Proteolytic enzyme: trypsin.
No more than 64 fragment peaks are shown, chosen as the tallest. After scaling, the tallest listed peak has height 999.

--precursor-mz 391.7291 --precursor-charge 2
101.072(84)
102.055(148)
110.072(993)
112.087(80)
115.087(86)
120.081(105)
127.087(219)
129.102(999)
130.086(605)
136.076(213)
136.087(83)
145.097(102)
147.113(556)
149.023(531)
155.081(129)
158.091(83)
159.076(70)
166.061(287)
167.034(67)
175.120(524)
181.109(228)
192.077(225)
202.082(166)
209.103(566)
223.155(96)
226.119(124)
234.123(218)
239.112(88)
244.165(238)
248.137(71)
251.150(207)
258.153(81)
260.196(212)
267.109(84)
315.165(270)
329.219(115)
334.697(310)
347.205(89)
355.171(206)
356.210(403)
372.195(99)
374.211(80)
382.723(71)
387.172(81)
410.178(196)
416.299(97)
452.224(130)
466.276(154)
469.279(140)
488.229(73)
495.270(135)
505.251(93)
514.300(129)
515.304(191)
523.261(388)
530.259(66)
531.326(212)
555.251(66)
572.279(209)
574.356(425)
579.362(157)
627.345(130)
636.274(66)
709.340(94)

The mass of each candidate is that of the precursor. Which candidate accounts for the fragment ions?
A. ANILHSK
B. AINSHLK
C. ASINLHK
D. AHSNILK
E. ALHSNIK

Answer: D, AHSNILK.

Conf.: secure, 99%
Interpreted peaks: 129.102 = y1-H2O, 110.072 = immonium H, 130.086 = y1-NH3, 209.103 = b2, 147.113 = y1, 574.356 = y5, 356.210 = y6++, 523.261 = b5, 315.165 = SNI internal, 244.165 = y4++, 181.109 = a2, 260.196 = y2, 410.178 = b4, 495.270 = a5, 452.224 = HSNI internal, 505.251 = b5-H2O, 347.205 = y6-H2O++, 382.723 = precursor-H2O++